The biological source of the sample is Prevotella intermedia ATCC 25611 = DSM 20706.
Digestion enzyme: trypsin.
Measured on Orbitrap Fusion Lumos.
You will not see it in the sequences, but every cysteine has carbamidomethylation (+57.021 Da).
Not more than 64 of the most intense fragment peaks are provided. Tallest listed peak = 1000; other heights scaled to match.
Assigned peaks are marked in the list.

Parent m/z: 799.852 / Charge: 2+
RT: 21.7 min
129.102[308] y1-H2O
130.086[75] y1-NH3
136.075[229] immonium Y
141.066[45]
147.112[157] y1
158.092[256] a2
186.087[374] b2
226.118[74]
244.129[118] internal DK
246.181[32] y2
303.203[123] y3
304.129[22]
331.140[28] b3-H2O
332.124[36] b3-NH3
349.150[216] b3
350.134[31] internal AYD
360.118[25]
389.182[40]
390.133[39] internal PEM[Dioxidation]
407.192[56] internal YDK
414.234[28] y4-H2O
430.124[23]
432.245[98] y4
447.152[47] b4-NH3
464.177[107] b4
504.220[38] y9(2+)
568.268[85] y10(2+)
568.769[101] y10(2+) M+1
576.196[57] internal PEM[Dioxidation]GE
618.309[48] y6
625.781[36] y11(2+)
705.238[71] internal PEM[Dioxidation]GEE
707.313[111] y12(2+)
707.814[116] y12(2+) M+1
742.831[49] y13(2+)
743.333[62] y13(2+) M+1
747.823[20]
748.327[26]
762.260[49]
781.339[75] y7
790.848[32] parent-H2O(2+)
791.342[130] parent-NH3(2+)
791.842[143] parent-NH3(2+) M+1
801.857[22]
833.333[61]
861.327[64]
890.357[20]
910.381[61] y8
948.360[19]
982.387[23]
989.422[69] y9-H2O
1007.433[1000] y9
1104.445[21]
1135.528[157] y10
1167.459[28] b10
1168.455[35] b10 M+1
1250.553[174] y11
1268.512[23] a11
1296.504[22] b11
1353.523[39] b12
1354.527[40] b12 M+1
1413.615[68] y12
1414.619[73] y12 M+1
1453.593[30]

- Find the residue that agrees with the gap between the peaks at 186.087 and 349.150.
  The two peaks differ by 163.063; this matches tyrosine (Y), residue mass 163.063.

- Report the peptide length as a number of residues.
  Its length is 14 residues.

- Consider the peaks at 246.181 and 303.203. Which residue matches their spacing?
  A residue mass of 57.021, that of glycine (G), matches the observed gap of 57.022.

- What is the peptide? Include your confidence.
  * NAYDKPEM[Dioxidation]GEEGVK (90%)